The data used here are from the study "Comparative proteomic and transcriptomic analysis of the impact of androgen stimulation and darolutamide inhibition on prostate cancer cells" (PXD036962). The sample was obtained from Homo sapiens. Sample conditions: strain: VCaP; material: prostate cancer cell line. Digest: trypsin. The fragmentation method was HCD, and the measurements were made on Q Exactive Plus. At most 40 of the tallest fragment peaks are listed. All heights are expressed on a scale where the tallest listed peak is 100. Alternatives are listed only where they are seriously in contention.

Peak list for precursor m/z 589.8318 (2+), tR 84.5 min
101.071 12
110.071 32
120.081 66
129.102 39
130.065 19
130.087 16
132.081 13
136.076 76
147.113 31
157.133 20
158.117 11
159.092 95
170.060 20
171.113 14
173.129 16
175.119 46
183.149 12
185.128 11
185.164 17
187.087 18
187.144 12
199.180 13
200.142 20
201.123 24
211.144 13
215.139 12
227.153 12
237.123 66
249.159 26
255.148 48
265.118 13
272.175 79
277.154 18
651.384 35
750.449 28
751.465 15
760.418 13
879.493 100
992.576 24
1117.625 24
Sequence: WIEVYSLLR
Conf.: very high, 99%
Modifications: none; Molecular formula: C57H87N13O14; Share of listed intensity explained: 44%; From protein: Lysine-specific demethylase 3A (KDM3A, Q9Y4C1); Position in protein: 77-85; Species: Homo sapiens; Stretches of unproven order: Y5-L8
Annotated peaks: 879.493 y7+, 159.092 W immonium, 272.175 a2+, 136.076 Y immonium, 175.119 y1+, 651.384 y5+, 750.449 y6+, 992.576 y8+, 201.123 internal-SL, 173.129 internal-SL-CO